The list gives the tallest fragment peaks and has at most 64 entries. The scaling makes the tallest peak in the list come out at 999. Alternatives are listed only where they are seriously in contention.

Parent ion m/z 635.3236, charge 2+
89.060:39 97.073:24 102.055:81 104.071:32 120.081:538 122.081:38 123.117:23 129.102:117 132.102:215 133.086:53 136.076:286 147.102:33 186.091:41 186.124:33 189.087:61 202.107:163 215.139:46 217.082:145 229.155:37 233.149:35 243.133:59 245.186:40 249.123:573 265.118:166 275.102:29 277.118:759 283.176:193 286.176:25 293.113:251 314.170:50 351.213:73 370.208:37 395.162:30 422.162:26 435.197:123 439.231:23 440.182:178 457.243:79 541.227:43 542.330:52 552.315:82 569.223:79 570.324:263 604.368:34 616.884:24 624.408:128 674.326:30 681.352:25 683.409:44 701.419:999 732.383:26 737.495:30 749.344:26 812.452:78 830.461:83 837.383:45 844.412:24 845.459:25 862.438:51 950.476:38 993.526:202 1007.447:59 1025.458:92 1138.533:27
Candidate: FEYEPGKSSIL
Certainty: 0.99
Other candidates: none
Calculated mass: 1268.6289 Da
Matched intensity: 75%
From protein: Sorbin and SH3 domain-containing protein 2 (SORBS2, O94875)
Position in protein: 213-223
Observed mass: 1268.633 Da
Order not fixed by the main ion series: F1-E2, G6-S9
Explained peaks: 132.102 y1 | 245.186 y2 | 604.368 y6 | 701.419 y7 | 351.213 y7^2+ | 830.461 y8 | 993.526 y9 | 277.118 b2 | 440.182 b3 | 569.223 b4 | 1025.458 b9 | 1138.533 b10 | 683.409 y7-H2O | 812.452 y8-H2O | 1007.447 b9-H2O | 249.123 a2 | 541.227 a4 | 186.124 int. GK | 265.118 int. EY-CO | 275.102 int. EY-H2O | 283.176 int. PGK | 293.113 int. EY | 370.208 int. PGKS | 457.243 int. PGKSS | 570.324 int. PGKSSI | 102.055 imm(E) | 120.081 imm(F) | 136.076 imm(Y)

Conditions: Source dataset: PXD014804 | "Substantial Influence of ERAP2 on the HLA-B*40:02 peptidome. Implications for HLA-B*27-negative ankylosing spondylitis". The biological source of the sample is Homo sapiens. Experimental condition: strain: HMy2.C1R transfected with HLA-B*40:02; material: B lymphoblastoid cells; extract: HLA class I-bound peptides (W6/32 immunoaffinity, acid elution). The peptides went into the measurement without being digested by a protease. Mass spectrometer: Q Exactive. Fragmentation method: HCD.